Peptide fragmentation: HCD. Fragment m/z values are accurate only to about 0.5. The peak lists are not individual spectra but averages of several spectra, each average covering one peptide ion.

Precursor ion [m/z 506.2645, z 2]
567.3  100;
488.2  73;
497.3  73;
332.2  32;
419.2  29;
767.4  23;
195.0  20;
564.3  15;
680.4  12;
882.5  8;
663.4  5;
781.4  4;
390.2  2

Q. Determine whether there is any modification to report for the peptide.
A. No modifications to list.

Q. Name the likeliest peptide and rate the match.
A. EDSIHVGVR
Match probability: 99%
Other contenders: -

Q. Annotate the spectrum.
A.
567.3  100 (y5);
488.2  73 (?);
497.3  73 (prec-H2O^2);
332.2  32 (b3);
419.2  29 (b8^2);
767.4  23 (y7);
195.0  20 (?);
564.3  15 (b5-H2O);
680.4  12 (y6);
882.5  8 (y8);
663.4  5 (?);
781.4  4 (?);
390.2  2 (?)

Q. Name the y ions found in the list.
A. y5, y6, y7 and y8.

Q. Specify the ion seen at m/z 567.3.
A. m/z 567.3 corresponds to y5, i.e. the last 5 residues (HVGVR), charge 1+.